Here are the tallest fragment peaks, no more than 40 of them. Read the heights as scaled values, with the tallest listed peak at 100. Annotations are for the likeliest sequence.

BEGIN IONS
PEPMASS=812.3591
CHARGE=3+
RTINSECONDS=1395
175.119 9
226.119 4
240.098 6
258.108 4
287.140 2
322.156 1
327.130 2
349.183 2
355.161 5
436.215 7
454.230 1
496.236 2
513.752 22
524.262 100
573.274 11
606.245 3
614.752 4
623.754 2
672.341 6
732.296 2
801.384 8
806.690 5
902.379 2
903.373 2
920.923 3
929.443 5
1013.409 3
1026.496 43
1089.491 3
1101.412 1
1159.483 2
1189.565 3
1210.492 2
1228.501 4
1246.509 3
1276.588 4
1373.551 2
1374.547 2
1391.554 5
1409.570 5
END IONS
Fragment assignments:
175.119	y_1
349.183	y_3
436.215	y_4
573.274	y_5
287.140	y_5²⁺
672.341	y_6
801.384	y_7
929.443	y_8
1026.496	y_9
513.752	y_9²⁺
1189.565	y_10
1276.588	y_11
920.923	y_16²⁺
1089.491	y_19²⁺
258.108	b_2
732.296	b_6
1159.483	b_10
1246.509	b_11
623.754	b_11²⁺
1409.570	b_12
240.098	b_2-H2O
327.130	b_3-H2O
1013.409	b_9-H2O
1228.501	b_11-H2O
614.752	b_11-H2O²⁺
1391.554	b_12-H2O
806.690	precursor-NH3³⁺
226.119	internal PQ
355.161	internal PQE
454.230	internal PQEV
Proposed sequence: EQSSYHGNQQSYPQEVHSSSR (near certain)
Monoisotopic mass: 2434.0534 Da; Source protein: Transcription factor 20 (Tcf20, Q9EPQ8)

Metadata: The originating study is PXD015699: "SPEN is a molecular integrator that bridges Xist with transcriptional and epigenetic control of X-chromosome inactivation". The biological source of the sample is Mus musculus. Sample conditions: material: nuclear extract; extract: GFP-trap immunoprecipitate. The protein sample was treated with trypsin for digestion. Which instrument and fragmentation? Q Exactive HF-X and HCD.